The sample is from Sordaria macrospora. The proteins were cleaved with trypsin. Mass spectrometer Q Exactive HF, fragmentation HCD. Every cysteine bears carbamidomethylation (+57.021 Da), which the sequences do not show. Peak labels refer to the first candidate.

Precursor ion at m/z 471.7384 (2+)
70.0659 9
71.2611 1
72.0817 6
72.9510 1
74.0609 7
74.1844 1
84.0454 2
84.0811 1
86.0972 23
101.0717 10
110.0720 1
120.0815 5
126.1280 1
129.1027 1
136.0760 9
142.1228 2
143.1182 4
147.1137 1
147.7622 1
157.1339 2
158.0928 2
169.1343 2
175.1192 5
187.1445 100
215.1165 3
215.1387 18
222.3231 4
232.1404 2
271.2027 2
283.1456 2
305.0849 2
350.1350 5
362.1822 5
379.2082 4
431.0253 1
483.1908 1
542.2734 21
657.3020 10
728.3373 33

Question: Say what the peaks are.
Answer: 175.1192 is y1; 232.1404 is y2; 379.2082 is y3; 542.2734 is y4; 657.3020 is y5; 728.3373 is y6; 215.1387 is b2; 158.0928 is y1-NH3; 215.1165 is y2-NH3; 362.1822 is y3-NH3; 74.0609 is a1; 187.1445 is a2; 350.1350 is int(ADY); 483.1908 is int(DYFG); 86.0972 is imm. L/I; 120.0815 is imm. F; 136.0760 is imm. Y

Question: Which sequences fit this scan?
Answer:
1) TLADYFGR [99%]

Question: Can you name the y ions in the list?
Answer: y1, y2, y3, y4, y5 and y6.